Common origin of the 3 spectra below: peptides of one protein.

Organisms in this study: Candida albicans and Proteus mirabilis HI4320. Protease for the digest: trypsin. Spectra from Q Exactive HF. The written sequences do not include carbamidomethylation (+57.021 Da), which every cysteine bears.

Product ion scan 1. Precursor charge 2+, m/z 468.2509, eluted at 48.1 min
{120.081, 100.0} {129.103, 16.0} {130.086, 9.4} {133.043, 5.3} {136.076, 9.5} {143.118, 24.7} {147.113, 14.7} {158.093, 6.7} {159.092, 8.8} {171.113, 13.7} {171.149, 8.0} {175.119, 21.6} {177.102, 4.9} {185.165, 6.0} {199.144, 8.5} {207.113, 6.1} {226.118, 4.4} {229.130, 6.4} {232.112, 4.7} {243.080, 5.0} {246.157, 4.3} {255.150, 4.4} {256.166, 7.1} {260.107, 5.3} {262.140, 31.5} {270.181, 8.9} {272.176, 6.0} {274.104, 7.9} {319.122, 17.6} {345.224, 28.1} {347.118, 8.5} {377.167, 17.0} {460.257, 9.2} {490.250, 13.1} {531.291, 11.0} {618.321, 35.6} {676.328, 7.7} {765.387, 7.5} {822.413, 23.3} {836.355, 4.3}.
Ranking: {"LGFSADVAR": 0.99}
Peak identities:
- 120.08: immonium F
- 143.12: a2
- 158.09: y1-NH3
- 171.11: b2
- 175.12: y1
- 229.13: y2-NH3
- 246.16: y2
- 274.10: int(SAD)
- 345.22: y3
- 460.26: y4
- 531.29: y5
- 618.32: y6
- 765.39: y7
- 822.41: y8

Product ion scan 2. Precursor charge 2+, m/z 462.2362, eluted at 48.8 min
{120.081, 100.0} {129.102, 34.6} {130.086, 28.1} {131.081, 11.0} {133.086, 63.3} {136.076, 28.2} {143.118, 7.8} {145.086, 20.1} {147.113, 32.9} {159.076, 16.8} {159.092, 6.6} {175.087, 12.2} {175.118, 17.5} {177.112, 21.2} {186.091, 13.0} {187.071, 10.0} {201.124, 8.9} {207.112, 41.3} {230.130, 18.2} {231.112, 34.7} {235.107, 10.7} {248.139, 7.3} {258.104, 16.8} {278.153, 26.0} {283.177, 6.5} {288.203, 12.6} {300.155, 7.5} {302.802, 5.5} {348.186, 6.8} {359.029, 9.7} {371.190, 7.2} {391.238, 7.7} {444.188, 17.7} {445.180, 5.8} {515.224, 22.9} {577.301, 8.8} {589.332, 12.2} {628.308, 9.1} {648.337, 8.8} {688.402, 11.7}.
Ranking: {"QFADALMK": 0.99}
Peak identities:
- 120.08: immonium F
- 129.10: y1-H2O
- 130.09: y1-NH3
- 147.11: y1
- 248.14: a2
- 278.15: y2
- 300.16: int(DAL)
- 371.19: int(ADAL)
- 391.24: y3
- 444.19: b4-H2O
- 515.22: b5-H2O
- 577.30: y5
- 628.31: b6-H2O
- 648.34: y6

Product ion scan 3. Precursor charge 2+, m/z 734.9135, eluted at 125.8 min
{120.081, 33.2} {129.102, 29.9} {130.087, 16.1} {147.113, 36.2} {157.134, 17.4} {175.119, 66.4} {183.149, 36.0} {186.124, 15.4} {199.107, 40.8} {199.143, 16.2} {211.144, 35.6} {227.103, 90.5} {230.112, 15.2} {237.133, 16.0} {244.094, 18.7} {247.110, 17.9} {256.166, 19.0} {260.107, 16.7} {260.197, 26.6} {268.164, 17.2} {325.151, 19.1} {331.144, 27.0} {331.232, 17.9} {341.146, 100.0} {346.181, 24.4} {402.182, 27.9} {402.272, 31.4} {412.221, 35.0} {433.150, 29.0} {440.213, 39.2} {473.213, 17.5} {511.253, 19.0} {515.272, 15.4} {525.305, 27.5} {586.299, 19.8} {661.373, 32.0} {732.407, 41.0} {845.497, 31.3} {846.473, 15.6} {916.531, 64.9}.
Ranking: {"LPENVALAMQAAIK": 0.99}
Peak identities:
- 129.10: y1-H2O
- 130.09: y1-NH3
- 147.11: y1
- 183.15: a2
- 211.14: b2
- 256.17: int(ALA)
- 260.20: y2
- 331.14: int(AMQ)
- 331.23: y3
- 341.15: int(PEN)
- 402.18: int(AMQA)
- 402.27: y4
- 440.21: int(PENV)
- 511.25: int(PENVA)
- 661.37: y6
- 732.41: y7
- 845.50: y8
- 916.53: y9

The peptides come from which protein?
Pyrroline-5-carboxylate reductase (proC, B4EUR7, Proteus mirabilis).

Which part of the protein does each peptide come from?
QFADALMK (145-152), LGFSADVAR (194-202), LPENVALAMQAAIK (250-263).

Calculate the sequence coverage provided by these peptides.
They account for 31 of the protein's 272 residues (11%).